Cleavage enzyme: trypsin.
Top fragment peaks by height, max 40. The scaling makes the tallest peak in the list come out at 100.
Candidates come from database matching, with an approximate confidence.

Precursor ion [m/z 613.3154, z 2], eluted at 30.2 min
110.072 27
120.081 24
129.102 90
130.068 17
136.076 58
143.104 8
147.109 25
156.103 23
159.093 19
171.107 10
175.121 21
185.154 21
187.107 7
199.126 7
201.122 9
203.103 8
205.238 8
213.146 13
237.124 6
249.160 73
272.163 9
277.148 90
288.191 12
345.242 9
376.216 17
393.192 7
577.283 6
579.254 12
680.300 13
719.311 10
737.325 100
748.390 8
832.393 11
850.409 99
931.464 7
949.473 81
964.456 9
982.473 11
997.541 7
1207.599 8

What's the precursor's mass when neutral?
Multiplying (m/z − 1.00728) by 2 gives a neutral mass of 1224.616 Da.

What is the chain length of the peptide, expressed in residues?
11 residues in total.

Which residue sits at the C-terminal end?
Arginine, R.

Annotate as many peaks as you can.
y1 = 175.12, y3 = 393.19, y5 = 579.25, y6 = 680.30, y7 = 737.33, y8 = 850.41, y9 = 949.47, b3 = 376.22, y7-H2O = 719.31, y8-H2O = 832.39, y9-H2O = 931.46, a2 = 249.16, imm Y = 136.08

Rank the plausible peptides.
YLVLGTGESMR (prob. 99%)

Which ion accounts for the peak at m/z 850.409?
m/z: 850.409 | Ion: y8 | Description: the last 8 residues (LGTGESMR), charge 1+

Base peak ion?
The peak at m/z 737.325 is y7: the last 7 residues (GTGESMR), charge 1+.

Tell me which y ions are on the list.
y1, y3, y5, y6, y7, y8 and y9.